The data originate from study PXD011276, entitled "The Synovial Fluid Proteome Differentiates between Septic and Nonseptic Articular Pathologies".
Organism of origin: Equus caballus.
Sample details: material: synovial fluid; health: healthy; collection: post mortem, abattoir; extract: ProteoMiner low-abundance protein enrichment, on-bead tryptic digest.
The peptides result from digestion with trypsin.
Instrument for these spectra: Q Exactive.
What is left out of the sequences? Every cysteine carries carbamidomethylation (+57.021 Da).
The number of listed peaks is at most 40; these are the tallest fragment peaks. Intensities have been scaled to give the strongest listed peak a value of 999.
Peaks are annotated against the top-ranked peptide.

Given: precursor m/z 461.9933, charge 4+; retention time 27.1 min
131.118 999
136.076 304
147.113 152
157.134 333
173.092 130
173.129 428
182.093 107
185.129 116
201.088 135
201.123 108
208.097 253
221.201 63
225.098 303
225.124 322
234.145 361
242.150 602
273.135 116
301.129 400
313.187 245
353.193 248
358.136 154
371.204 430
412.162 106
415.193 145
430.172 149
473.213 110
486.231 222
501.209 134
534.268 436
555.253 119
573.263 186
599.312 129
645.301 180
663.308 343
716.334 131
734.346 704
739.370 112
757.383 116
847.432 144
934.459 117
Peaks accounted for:
- 147.113: y1 +K
- 234.145: y2 +S
- 371.204: y3 +H
- 534.268: y4 +Y
- 663.308: y5 +E
- 734.346: y6 +A
- 847.432: y7 +L
- 934.459: y8 +S
- 242.150: b2 +LQ
- 313.187: b3 +A
- 353.193: y3-H2O
- 645.301: y5-H2O
- 716.334: y6-H2O
- 225.124: b2-NH3
- 157.134: internal AL-CO
- 173.092: internal AE-CO
- 173.129: internal SL-CO
- 185.129: internal AL
- 201.088: internal AE
- 201.123: internal SL
- 225.098: internal HS
- 273.135: internal YH-CO
- 301.129: internal YH
- 412.162: internal EYH-H2O
- 430.172: internal EYH
- 501.209: internal AEYH
- 136.076: Imm-Y
Sequence: LQALKDGGGASLAEYHSK
Confidence in the match: very high
Modifications: none | Elemental formula: C80H129N23O27 | Calculated monoisotopic mass: 1843.9428 Da | Precursor error: +0.7 ppm | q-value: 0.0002 | Source protein: Apolipoprotein A-I (APOA1, A0A9L0RR06) | Position in protein: 186-203 | Taxon: Equus caballus | Neutral mass: 1843.944 Da | Order not fixed by the main ion series: L1-Q2, L4-A10